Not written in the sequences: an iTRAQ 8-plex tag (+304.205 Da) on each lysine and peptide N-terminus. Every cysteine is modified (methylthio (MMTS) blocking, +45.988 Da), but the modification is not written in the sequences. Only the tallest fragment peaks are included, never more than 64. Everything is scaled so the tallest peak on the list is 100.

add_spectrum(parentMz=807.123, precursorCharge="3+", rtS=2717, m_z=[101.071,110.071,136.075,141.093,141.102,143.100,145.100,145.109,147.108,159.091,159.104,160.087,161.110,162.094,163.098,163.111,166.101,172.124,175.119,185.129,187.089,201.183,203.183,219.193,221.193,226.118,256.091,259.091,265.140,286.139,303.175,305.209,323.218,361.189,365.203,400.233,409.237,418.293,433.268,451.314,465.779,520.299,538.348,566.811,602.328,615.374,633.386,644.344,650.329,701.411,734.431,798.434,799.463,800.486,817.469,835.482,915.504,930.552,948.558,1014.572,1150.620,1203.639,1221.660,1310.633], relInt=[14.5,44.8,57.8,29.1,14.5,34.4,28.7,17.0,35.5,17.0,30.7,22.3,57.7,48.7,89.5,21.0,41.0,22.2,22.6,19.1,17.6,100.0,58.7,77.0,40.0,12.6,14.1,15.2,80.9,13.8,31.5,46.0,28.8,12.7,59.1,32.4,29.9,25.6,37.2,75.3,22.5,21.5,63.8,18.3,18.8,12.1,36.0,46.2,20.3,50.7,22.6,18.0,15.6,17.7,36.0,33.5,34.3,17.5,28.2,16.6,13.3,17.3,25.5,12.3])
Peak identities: 451.314: y1; 538.348: y2; 701.411: y3; 800.486: y4; 915.504: y5; 1014.572: y6; 433.268: b1; 520.299: b2; 633.386: b3; 734.431: b4; 835.482: b5; 948.558: b6; 1150.620: b8; 1221.660: b9; 615.374: b3-H2O; 817.469: b5-H2O; 930.552: b6-H2O; 1203.639: b9-H2O; 286.139: internal AVD; 101.071: immonium Q; 136.075: immonium Y; 305.209: tag ion
Candidate sequences:
- QSITTIN(deam)SALAVDVYSK - fairly confident
Calculated monoisotopic mass: 2418.3467 Da; Matched intensity: 33%; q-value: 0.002; Stretches of unproven order: N7-S8, L10-A11

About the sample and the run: The sample comes from Trichinella pseudospiralis. Excretory-secretory products of muscle larvae from three geographic isolates of Trichinella pseudospiralis (Russia, USA, Australia) were compared by iTRAQ-based quantitative proteomics. Each isolate was labelled with two iTRAQ channels, and all six were pooled, so every run holds all isolates. Conditions of this sample: material: excretory-secretory products of muscle larvae; time: muscle larva stage; isolates mixed: USA, Australia, Russia (2 channels each). enzyme=trypsin. The data come from Q Exactive.